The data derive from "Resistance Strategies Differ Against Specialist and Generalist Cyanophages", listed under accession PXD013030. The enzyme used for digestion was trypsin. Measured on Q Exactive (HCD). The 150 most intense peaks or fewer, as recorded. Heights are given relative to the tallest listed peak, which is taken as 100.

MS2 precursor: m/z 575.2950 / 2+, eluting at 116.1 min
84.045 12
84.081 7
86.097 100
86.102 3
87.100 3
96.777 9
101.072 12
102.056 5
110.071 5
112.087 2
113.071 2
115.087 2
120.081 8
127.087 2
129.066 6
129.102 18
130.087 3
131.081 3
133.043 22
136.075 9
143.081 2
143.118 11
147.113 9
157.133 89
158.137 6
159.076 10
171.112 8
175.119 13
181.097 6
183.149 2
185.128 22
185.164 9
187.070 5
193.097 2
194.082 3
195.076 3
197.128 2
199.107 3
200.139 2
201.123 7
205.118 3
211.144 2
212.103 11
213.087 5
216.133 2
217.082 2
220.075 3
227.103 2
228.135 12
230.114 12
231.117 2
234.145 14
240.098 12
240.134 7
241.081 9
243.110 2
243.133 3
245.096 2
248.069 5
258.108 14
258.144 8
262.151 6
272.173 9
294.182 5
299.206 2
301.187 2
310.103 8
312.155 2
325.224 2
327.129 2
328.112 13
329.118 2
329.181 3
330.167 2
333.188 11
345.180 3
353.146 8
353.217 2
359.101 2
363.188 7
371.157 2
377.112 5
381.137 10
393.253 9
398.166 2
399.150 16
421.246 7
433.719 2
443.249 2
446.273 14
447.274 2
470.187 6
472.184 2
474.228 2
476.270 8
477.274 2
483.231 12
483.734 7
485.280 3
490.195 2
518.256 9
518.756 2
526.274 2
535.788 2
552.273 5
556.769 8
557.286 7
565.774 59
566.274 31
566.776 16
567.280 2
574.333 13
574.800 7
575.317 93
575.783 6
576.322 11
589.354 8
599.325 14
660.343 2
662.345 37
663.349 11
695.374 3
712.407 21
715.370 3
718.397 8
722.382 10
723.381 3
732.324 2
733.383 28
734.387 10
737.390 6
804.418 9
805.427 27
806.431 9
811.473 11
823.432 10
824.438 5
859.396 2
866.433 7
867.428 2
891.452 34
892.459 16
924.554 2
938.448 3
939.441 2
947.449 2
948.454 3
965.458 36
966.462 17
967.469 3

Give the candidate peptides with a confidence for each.
AIC[+57.0215]SELLESK [firm, 99%]

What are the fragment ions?
imm. E-H2O at 84.045; imm. K-NH3 at 84.081; imm. L/I at 86.097; imm. L/I iso1 at 87.100; imm. E at 102.056; y1-H2O at 129.102; y1-NH3 at 130.087; imm. C(cam) at 133.043; y1 at 147.113; a2 at 157.133; a2 iso1 at 158.137; b2 at 185.128; y2-H2O at 216.133; y2 at 234.145; SEL-H2O internal at 312.155; SEL internal at 330.167; y3-H2O at 345.180; C[+57.0215]SE-H2O internal at 359.101; y3 at 363.188; C[+57.0215]SE internal at 377.112; SELL internal at 443.249; y8-H2O²⁺ at 474.228; y4 at 476.270; y4 iso1 at 477.274; y8²⁺ at 483.231; y8²⁺ iso1 at 483.734; IC[+57.0215]SE internal at 490.195; y5 at 589.354; y6 at 718.397; y7 at 805.427; y7 iso1 at 806.431; y8-H2O at 947.449; y8 at 965.458; y8 iso1 at 966.462; y8 iso2 at 967.469